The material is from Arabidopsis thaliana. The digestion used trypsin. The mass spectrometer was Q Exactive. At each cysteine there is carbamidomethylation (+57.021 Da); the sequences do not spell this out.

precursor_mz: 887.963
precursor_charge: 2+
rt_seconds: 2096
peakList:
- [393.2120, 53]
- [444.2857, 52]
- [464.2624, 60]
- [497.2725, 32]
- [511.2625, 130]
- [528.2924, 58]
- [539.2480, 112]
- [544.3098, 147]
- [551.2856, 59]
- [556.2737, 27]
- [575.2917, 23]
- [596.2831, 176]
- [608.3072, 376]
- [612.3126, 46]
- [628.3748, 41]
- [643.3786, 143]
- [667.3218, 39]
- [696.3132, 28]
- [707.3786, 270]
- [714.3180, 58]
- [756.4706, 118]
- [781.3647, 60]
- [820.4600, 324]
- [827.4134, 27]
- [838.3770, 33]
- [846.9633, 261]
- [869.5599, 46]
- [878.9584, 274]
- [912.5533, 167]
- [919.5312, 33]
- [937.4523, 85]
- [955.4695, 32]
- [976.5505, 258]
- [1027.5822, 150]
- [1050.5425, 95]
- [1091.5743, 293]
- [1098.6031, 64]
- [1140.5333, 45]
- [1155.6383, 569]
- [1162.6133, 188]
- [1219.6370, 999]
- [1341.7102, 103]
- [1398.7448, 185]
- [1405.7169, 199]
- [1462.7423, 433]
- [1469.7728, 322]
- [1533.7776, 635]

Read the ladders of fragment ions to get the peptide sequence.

Precursor: m/z 887.963; charge: 2+; neutral mass: 1773.911 Da.

Here is the y series, read from the C-terminus and starting from water plus a proton (19.018):
y ion 393.2120: +374.1942 = residues not identified by this step
y ion 551.2856: +158.0736 = a gap (could be A + S, or G + T, in either order)
y ion 608.3072: +57.0216 = G
y ion 707.3786: +99.0714 = V
y ion 820.4600: +113.0814 = L/I
y ion 919.5312: +99.0712 = V
y ion 976.5505: +57.0193 = G
y ion 1091.5743: +115.0238 = D
y ion 1162.6133: +71.0390 = A
y ion 1219.6370: +57.0237 = G
y ion 1405.7169: +186.0799 = W
y ion 1462.7423: +57.0254 = G
y ion 1533.7776: +71.0353 = A
Subtracting the last y ion from MH+: 241.14 = a gap (could be L/I + Q, in either order)

These steps get as far as (241.14 Da)AGWGADGVLVG(158.0736 Da)(374.1942 Da), leaving the gaps open. I and L are not distinguished.

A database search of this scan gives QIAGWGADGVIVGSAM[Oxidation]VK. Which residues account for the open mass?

241.14: QI, 241.143 by calculation
158.0736: SA, 158.069 by calculation
374.1942: M[Oxidation]VK, 374.199 by calculation
Calculated mass 1773.908 Da; observed 1773.911 Da.

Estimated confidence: 0.99
Assigned peaks:
y3: 393.21
y5: 551.29
y6: 608.31
y7: 707.38
y8: 820.46
y9: 919.53
y10: 976.55
y11: 1091.57
y12: 1162.61
y13: 1219.64
y14: 1405.72
y15: 1462.74
y16: 1533.78
b10: 955.47
y6-CH4SO: 544.31
y7-CH4SO: 643.38
y10-CH4SO: 912.55
y11-CH4SO: 1027.58
y13-CH4SO: 1155.64
y14-CH4SO: 1341.71
y15-CH4SO: 1398.74
y16-CH4SO: 1469.77
b6-NH3: 596.28
b7-NH3: 667.32
b8-H2O: 781.36
b9-H2O: 838.38
b10-H2O: 937.45
b11-H2O: 1050.54
prec-H2O++: 878.96